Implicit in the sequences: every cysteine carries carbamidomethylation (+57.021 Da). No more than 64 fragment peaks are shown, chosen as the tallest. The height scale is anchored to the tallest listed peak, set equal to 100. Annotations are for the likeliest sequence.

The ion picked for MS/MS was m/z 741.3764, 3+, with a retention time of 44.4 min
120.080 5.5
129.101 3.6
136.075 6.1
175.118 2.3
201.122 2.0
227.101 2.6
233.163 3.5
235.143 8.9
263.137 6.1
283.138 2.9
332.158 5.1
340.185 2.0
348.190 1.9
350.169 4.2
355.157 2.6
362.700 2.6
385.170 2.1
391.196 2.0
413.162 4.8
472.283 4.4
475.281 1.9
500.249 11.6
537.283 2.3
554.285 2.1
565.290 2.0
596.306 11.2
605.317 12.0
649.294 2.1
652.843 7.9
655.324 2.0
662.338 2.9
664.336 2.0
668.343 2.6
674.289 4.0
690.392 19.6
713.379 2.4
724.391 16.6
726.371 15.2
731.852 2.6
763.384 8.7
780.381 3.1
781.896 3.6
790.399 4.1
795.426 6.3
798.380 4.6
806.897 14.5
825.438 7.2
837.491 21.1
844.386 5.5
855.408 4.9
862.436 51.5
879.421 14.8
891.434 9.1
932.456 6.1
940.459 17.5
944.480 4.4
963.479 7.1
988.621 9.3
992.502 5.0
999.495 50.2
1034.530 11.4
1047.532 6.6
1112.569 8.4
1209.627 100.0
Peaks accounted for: 175.118 -> y1, 472.283 -> y4, 690.392 -> y6, 862.436 -> y8, 999.495 -> y9, 500.249 -> y9++, 1112.569 -> y10, 1209.627 -> y11, 605.317 -> y11++, 662.338 -> y12++, 763.384 -> y14++, 806.897 -> y15++, 263.137 -> b2, 350.169 -> b3, 596.306 -> y11-H2O++, 798.380 -> y15-NH3++, 332.158 -> b3-H2O, 780.381 -> b7-H2O, 235.143 -> a2, 201.122 -> internal-SL, 348.190 -> internal-SLF, 120.080 -> F immonium, 136.075 -> Y immonium
Candidates: {"VYSLFSTTNPIHGDAFPSIR": "high, 99%"}
Modifications: none; Calculated monoisotopic mass: 2221.1168 Da; Matched intensity: 59%; From protein: Sphingosine-1-phosphate lyase (PPAR00522_LOCUS6480, A0A7S0UW37); Position in protein: 190-209; Measured neutral mass: 2221.107 Da; Residues the ladder does not order: V1-Y2, L4-F5, G13-D14, A15-F16, P17-I19

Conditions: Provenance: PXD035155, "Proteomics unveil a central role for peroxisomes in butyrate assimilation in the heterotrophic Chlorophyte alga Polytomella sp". The sample comes from Polytomella sp. SAG 198.80. Conditions of this sample: strain: SAG 198.80; material: cells; medium: HAP medium with acetate (1 gC/L); time: exponential growth phase. Digestion: trypsin. These spectra were measured on Q Exactive HF.